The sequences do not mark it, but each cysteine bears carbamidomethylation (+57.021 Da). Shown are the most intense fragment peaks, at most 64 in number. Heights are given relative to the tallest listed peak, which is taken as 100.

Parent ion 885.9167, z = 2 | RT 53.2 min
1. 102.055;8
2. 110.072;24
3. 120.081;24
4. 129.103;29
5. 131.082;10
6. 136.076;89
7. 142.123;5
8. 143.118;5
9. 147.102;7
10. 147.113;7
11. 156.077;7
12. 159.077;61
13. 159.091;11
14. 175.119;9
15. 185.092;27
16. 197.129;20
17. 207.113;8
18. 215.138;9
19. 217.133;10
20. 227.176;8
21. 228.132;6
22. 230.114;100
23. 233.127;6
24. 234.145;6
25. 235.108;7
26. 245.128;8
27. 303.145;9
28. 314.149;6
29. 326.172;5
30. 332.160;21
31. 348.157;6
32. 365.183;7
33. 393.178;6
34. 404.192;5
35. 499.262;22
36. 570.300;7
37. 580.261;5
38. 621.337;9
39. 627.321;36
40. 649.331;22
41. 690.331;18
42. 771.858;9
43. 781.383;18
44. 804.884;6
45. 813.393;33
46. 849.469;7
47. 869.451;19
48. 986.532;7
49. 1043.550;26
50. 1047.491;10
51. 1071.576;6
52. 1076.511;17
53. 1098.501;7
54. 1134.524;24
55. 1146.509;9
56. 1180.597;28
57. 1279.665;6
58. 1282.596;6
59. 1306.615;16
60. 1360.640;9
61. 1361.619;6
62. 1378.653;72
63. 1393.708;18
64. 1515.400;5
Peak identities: y1 = 147.113, y2 = 234.145, y5 = 499.262, y6 = 570.300, y7 = 627.321, y8 = 813.393, y10 = 1047.491, y11 = 1134.524, y13 = 1378.653, b2 = 159.077, b3 = 230.114, b4 = 393.178, y1-H2O = 129.103, y13-H2O = 1360.640, y13-NH3 = 1361.619, a2 = 131.082, a4 = 365.183, internal AY-CO = 207.113, internal PF-CO = 217.133, internal AY = 235.108, internal PF = 245.128, internal AYP = 332.160, imm H = 110.072, imm F = 120.081, imm Y = 136.076, imm W = 159.091
Likeliest peptide: SAAYPFSYAWGAGHASK (0.99)
Error: +1.5 ppm | Neutral mass: 1769.819 Da

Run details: The sample was prepared from Bacillus amyloliquefaciens. Shotgun proteomic profiling of the secreted proteins of the biocontrol strain Bacillus amyloliquefaciens Ba168 to identify antimicrobial proteins active against apple blue mold (Penicillium expansum). A single culture supernatant protein sample was analysed; no comparative groups. Culture supernatant proteins precipitated with ammonium sulfate, FASP digestion with trypsin, C18 desalting; nanoLC-MS/MS on C18 (60 min gradient) with Q Exactive, positive mode, data-dependent top10 HCD. Recorded for this sample: strain: Ba168 (CGMCC 6462); material: culture supernatant proteins; medium: inorganic nitrogen medium (glucose, ammonium sulfate); time: 72 h; extract: ammonium sulfate precipitate, tryptic digest. For digestion, trypsin was used. Measured on Q Exactive.